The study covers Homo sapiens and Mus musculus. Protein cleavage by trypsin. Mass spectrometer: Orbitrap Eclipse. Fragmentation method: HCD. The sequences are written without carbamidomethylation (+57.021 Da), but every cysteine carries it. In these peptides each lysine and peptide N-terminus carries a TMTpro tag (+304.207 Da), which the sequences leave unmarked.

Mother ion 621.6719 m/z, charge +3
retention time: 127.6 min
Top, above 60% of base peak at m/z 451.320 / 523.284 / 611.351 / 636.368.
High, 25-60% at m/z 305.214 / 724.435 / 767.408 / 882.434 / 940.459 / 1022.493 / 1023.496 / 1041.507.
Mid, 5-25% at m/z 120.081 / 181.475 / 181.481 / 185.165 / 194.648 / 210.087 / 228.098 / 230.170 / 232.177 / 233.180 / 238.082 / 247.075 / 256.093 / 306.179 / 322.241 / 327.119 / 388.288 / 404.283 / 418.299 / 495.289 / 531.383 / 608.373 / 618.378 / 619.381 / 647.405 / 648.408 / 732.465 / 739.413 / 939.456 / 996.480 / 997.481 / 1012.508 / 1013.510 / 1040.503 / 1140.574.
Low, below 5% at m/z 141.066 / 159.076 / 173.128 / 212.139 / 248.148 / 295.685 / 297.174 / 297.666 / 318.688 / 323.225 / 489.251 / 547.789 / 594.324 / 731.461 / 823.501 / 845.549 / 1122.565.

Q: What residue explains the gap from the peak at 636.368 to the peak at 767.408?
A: Gap of 131.040 observed, consistent with residue mass 131.040 for methionine (M).

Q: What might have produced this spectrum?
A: W[Dioxidation]LMDGTVLCK
Reliability: 0.90

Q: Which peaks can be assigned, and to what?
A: internal GT-H2O at 141.066, internal GT at 159.076, internal MD at 247.075, y2-NH3++ at 297.666, tag ion at 305.214, y2++ at 306.179, y1 at 451.320, a1 at 495.289, b1 at 523.284, y2-NH3 at 594.324, a2 at 608.373, y2 at 611.351, b2 at 636.368, y3 at 724.435, a3 at 739.413, b3 at 767.408, y4 at 823.501, b4 at 882.434, b5 at 939.456, a6 at 1012.508, b6-H2O at 1022.493, b6 at 1040.503

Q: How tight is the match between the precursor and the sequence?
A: The mass error is +0.6 ppm, as the calculated m/z is 621.6715.